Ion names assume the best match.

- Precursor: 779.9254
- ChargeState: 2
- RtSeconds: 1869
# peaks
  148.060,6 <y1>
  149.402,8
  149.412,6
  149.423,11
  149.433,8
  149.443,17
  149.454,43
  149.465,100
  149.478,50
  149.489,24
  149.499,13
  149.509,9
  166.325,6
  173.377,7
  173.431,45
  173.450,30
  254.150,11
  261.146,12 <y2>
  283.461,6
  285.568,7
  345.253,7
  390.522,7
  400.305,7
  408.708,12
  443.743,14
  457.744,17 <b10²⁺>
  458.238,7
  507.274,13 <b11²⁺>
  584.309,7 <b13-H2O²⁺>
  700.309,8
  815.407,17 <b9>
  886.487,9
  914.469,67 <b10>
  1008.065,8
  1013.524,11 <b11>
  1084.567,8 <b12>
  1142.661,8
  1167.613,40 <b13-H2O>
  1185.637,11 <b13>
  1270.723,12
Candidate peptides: {"EGGRTVASGVVATIIE": "90%"}
PTMs: none
Calculated monoisotopic mass: 1557.8362 Da
Precursor mass error: +0.0 ppm
Bond coverage: 7 of 15
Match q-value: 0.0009
From protein: Elongation factor Tu (tuf1, Q18CE4)
Position in protein: 382-397
Taxon: Clostridioides difficile
Stretches of unproven order: E1-G9

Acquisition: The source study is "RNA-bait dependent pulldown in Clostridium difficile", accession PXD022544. Source organism: Clostridioides difficile 630. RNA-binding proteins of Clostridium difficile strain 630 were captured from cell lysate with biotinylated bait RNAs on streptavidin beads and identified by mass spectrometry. Experimental condition: strain: 630; material: cell lysate; extract: RNA-bait pull-down eluate (streptavidin beads). Proteolysis was carried out with trypsin. The instrument was Orbitrap Fusion, and the fragmentation method was HCD.